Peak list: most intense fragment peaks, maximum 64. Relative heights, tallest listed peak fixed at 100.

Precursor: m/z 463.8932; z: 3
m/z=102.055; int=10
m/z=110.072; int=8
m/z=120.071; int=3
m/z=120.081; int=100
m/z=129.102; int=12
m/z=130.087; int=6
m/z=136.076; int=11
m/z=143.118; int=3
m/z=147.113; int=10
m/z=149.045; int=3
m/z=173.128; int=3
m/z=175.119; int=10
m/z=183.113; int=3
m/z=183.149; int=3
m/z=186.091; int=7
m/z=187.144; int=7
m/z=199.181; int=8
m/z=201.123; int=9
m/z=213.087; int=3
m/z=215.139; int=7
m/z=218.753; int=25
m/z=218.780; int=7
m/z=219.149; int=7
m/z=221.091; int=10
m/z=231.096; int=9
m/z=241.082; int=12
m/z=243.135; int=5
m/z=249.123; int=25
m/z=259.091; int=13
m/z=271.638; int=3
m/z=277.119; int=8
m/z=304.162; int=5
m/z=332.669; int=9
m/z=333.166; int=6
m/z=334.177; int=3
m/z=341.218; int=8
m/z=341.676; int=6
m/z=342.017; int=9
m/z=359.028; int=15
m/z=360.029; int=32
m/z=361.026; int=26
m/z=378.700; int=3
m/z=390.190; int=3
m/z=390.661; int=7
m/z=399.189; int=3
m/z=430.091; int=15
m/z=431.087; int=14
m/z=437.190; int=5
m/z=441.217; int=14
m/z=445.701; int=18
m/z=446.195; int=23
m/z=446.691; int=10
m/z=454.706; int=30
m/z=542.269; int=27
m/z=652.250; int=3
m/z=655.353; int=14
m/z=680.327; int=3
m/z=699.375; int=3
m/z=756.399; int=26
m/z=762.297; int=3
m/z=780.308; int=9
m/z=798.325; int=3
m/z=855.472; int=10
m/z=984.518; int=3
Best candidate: FEEEVTITHER - high, 99%
Modifications: none; Monoisotopic mass: 1388.6572 Da; Error: +0.4 ppm; Intensity explained: 37%; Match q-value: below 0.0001
Ion assignments: 175.119 y1, 304.162 y2, 441.217 y3, 542.269 y4, 271.638 y4++, 655.353 y5, 756.399 y6, 378.700 y6++, 855.472 y7, 984.518 y8, 277.119 b2, 249.123 a2, 102.055 imm. E, 110.072 imm. H, 120.081 imm. F

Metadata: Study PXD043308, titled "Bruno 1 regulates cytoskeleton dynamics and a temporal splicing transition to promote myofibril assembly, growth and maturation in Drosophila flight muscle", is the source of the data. The analysed material came from Drosophila melanogaster. Conditions of this sample: material: flight muscle. Proteolytic enzyme: trypsin. Tandem mass spectra were obtained on Q Exactive HF by means of HCD fragmentation.